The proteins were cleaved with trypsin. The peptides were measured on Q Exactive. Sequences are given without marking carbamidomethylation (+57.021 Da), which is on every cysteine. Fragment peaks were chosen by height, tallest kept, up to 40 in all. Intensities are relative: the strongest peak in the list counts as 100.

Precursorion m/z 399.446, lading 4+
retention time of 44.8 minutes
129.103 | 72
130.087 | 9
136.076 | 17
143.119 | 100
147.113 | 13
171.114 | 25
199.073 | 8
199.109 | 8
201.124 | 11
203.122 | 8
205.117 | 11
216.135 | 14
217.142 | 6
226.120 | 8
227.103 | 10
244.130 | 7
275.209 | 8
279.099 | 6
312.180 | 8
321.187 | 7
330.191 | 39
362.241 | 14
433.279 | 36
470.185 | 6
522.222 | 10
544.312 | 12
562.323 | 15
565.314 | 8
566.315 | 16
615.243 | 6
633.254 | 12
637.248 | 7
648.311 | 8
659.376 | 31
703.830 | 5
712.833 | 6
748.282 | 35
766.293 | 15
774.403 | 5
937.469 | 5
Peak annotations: y1-H2O = 129.103, y1-NH3 = 130.087, imm Y = 136.076, a2 = 143.119, y1 = 147.113, b2 = 171.114, int. PE-CO = 199.109, int. SK = 216.135, y4^2 = 217.142, int. PE = 227.103, int. DK = 244.130, y2 = 275.209, int. YD = 279.099, y6-H2O^2 = 321.187, y6^2 = 330.191, y3 = 362.241, y4 = 433.279, int. DDKY = 522.222, y5-H2O = 544.312, y5 = 562.323, y11^2 = 648.311, y6 = 659.376, y12-H2O^2 = 703.830, y12^2 = 712.833, y7 = 774.403, y8 = 937.469
Match: AVEDDKYDPEASKK
Assignment confidence: 0.99
Formula: C68H107N17O27
Matched intensity: 75%
Backbone bonds with an ion: 10 of 13
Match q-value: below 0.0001
Stretches of unproven order: A1-V2, D4-K6